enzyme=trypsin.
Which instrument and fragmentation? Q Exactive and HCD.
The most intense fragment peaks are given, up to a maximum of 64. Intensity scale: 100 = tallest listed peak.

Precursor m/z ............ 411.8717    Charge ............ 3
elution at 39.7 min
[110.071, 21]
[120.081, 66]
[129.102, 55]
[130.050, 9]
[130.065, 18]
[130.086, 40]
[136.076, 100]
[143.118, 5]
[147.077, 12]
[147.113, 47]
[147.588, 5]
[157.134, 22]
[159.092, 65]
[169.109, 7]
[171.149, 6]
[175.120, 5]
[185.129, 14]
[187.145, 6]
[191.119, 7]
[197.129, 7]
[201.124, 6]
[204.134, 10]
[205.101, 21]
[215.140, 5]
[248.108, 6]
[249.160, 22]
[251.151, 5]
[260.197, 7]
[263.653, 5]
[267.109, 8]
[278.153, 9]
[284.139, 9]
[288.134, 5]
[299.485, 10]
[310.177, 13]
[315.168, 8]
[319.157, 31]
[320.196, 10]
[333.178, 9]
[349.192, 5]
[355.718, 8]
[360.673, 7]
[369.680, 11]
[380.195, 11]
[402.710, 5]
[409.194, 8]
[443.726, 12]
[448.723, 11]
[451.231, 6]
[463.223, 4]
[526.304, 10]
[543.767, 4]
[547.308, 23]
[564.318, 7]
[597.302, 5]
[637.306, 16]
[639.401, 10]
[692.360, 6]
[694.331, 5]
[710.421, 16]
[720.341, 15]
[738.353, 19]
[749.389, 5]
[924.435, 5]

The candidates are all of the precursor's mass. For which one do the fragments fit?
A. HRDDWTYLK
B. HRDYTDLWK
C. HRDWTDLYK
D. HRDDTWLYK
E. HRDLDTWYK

Which one? E, HRDLDTWYK. b and y ions matched to peaks: 5 for A, 4 for B, 6 for C, 6 for D and 11 for E.

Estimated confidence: firm
Peak assignments: 110.071: immonium H, 129.102: y1-18, 130.086: y1-17, 136.076: immonium Y, 147.077: y2-17(2+), 147.113: y1, 147.588: b2(2+), 159.092: immonium W, 205.101: b3(2+), 288.134: TW internal, 310.177: y2, 319.157: b5(2+), 360.673: b6-18(2+), 369.680: b6(2+), 409.194: b3, 597.302: y4, 637.306: b5, 720.341: b6-18, 738.353: b6, 924.435: b7